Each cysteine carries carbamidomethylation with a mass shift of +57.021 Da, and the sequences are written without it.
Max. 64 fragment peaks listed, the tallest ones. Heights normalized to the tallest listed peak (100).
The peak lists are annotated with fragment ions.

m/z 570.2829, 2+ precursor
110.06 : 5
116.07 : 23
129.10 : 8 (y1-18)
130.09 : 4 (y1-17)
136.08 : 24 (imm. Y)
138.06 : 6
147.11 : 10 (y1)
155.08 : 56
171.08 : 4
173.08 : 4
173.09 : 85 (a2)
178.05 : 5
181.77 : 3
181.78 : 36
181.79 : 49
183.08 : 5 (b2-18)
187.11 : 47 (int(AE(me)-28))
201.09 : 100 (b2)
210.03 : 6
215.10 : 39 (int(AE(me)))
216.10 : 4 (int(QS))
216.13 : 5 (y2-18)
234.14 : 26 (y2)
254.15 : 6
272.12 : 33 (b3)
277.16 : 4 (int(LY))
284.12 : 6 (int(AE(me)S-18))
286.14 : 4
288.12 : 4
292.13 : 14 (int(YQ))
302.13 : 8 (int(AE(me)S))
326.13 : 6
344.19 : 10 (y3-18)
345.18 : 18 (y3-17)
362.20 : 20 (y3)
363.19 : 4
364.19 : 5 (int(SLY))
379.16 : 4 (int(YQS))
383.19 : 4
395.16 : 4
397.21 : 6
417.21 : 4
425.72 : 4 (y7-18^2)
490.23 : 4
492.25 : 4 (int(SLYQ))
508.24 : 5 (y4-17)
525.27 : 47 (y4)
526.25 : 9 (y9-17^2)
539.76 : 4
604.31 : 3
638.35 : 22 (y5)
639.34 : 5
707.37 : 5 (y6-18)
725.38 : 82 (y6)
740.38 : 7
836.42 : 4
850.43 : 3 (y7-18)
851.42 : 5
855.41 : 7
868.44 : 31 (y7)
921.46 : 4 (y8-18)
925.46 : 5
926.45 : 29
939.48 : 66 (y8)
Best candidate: AEAE(me)SLYQSK (confidence 0.90)
Monoisotopic mass: 1138.5506 Da
Precursor mass error: +0.6 ppm
Intensity explained: 71%
Bond coverage: 8 of 9

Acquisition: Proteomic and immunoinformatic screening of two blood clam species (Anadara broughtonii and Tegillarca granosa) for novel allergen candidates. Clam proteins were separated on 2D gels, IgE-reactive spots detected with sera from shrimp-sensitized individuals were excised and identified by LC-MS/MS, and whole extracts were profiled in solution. Digestion enzyme: trypsin. Acquired on Orbitrap Exploris 240.